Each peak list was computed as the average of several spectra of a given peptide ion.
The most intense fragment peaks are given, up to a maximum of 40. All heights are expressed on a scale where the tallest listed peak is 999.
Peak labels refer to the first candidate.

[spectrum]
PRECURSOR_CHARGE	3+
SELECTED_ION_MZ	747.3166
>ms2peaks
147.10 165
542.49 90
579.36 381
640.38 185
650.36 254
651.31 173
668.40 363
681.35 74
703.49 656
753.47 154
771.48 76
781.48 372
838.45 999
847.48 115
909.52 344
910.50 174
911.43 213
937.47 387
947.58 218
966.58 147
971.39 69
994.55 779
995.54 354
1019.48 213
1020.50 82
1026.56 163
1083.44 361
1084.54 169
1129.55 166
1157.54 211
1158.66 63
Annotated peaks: 147.10 [y1 +K]; 579.36 [y5]; 650.36 [y6 +A]; 911.43 [y8 +NM(ox)]; 1026.56 [y9 +D]; 1083.44 [y10 +G]; 542.49 [y10^2]; 668.40 [b5]; 781.48 [b6 +L]; 838.45 [b7 +G]; 937.47 [b8 +V]; 994.55 [b9 +G]; 1157.54 [b10 +Y]; 640.38 [a5]; 753.47 [a6]; 909.52 [a8]; 966.58 [a9]; 1129.55 [a10]; 995.54 [b9 13C]; 1084.54 [y10 13C]; 1158.66 [b10 13C]
Leading candidate: RYC(cam)GMLGVGYGDNM(ox)AC(cam)GSQK (prob. 99%)
Formula: C90H142N28O31S4
Share of listed intensity explained: 77%
Backbone bonds with an ion: 11 of 19
Residues the ladder does not order: R1-M5, N13-M14, C16-Q19

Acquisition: Sample origin: Zea mays. Fragmentation was carried out by HCD. MS2 resolution: low (0.5 m/z tolerance).